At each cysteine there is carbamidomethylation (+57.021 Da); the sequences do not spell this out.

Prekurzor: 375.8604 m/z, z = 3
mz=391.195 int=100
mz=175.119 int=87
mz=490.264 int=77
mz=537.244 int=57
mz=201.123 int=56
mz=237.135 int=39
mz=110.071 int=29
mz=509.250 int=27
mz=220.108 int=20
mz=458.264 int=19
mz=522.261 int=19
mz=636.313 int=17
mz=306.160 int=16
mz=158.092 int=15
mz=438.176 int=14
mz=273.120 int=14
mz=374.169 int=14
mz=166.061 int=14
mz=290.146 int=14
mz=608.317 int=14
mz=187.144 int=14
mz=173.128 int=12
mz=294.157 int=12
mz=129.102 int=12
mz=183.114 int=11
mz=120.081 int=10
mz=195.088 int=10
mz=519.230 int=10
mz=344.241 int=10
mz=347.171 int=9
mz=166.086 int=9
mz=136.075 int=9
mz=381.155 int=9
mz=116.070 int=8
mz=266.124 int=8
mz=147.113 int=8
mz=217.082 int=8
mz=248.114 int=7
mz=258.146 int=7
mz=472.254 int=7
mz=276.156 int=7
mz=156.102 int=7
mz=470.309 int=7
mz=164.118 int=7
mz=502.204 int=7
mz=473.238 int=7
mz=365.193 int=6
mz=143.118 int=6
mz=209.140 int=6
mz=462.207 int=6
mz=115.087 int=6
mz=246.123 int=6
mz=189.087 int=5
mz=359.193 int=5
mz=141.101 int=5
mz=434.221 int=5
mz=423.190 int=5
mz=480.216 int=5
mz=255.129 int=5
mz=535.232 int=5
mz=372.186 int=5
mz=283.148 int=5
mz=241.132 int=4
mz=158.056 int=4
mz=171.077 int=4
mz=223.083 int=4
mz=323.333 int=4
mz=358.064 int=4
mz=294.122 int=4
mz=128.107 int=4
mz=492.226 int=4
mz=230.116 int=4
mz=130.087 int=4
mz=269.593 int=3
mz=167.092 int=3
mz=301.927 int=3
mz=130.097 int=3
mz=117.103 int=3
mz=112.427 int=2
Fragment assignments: imm H at 110.07, y1-NH3 at 158.09, internal-HG-CO at 167.09, internal-VT-CO at 173.13, y1 at 175.12, internal-VT-H2O at 183.11, internal-TD-CO at 189.09, internal-HG at 195.09, internal-VT at 201.12, a2 at 209.14, internal-TD at 217.08, b2 at 237.14, internal-HGA at 266.12, y2-NH3 at 273.12, y2 at 290.15, b3 at 294.16, b8-H2O²⁺ at 359.19, b4 at 365.19, y7-H2O²⁺ at 372.19, y3-NH3 at 374.17, internal-HGAD at 381.16, y3 at 391.20, b5-H2O at 462.21, y4-H2O at 472.25, y4-NH3 at 473.24, b5 at 480.22, y4 at 490.26, a6 at 509.25, b6-H2O at 519.23, b6 at 537.24, a7 at 608.32, b7 at 636.31
Peptide candidates:
#1 VHGADGVVTDR: near certain
Modified residues: none
Calculated monoisotopic mass: 1124.5574 Da
Mass error: +1.7 ppm
Intensity explained: 67%
Cleavages seen: 9 of 10
Order taken from the database: V1-H2

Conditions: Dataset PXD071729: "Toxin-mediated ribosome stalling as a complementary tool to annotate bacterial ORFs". Sample: Mycobacterium tuberculosis H37Rv. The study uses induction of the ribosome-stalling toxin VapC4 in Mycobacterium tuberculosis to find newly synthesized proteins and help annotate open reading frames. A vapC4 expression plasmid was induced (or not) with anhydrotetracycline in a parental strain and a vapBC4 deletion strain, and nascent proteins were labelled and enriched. Cleaved with trypsin. Data were collected on Orbitrap Eclipse.